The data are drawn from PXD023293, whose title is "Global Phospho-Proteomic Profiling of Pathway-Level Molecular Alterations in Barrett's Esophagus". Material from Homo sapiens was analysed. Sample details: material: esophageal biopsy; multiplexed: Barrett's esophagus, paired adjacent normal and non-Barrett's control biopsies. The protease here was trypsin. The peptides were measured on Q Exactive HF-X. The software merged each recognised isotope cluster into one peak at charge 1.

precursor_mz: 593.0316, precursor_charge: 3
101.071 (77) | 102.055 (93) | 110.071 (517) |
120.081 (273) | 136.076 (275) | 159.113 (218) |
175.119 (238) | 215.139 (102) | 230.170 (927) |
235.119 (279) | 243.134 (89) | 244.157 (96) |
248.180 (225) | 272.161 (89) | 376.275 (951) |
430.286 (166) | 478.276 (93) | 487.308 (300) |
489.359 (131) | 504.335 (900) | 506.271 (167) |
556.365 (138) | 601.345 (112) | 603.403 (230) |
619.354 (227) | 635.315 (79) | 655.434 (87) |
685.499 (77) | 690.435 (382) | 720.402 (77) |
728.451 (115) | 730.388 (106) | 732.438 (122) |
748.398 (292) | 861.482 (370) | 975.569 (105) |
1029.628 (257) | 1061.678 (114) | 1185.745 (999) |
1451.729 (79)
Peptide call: IEPHTGLLLLSVQK[TMT6plex]
Assignment confidence: almost certain, 99%
Alternatives: nothing close
Formula: C79[13C]4H142N19[15N]O22
Error: +1.0 ppm
Share of listed intensity explained: 62%
Bonds covered: 8 of 13
Organism: Homo sapiens
Order not shown by the fragments: I1-E2, P3-G6
Peak identities: imm(Q) at 101.07; imm(E) at 102.06; imm(H) at 110.07; a2 at 215.14; tag ion at 230.17; internal PH at 235.12; b2 at 243.13; y2-17^2 at 244.16; internal TGL at 272.16; y1 at 376.28; y2-17 at 487.31; y2 at 504.34; internal PHTGL at 506.27; y3 at 603.40; internal PHTGLL at 619.35; b6 at 635.32; y4 at 690.44; a7 at 720.40; b7-18 at 730.39; b7 at 748.40; b8 at 861.48